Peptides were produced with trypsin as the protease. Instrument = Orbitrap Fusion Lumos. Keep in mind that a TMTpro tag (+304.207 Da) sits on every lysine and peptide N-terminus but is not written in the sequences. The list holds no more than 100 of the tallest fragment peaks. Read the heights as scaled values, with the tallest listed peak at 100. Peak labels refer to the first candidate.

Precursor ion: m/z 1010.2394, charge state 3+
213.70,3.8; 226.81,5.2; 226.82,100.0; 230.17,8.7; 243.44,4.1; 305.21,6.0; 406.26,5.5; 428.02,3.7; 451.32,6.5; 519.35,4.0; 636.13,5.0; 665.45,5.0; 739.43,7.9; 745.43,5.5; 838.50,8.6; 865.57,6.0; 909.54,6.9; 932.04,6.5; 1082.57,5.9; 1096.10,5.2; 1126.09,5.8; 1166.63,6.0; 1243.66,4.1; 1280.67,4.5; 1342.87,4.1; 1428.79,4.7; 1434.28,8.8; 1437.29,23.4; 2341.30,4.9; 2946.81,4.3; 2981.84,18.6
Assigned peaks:
| m/z | ion |
|---|---|
| 451.32 | y1 +K |
| 665.45 | y3 +TL |
| 865.57 | y5 +SL |
| 932.04 | y11^2 |
| 406.26 | b1 +T |
| 519.35 | b2 +L |
| 739.43 | b4 +GY |
| 838.50 | b5 +V |
| 909.54 | b6 +A |
| 1082.57 | b14^2 |
| 1126.09 | b15^2 +S |
| 305.21 | intact tag |
Call: TLGYVAQEGESEKYSLTLK, 99%
Formula: C118[13C]21H225N25[15N]6O42; Theoretical neutral mass: 3027.6950 Da; Mass error: +0.5 ppm; Intensity explained: 25%; Backbone bonds with an ion: 10 of 18; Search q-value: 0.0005; Residues whose order the peaks leave open: G3-Y4, Q7-E8, G9-Y14, T17-L18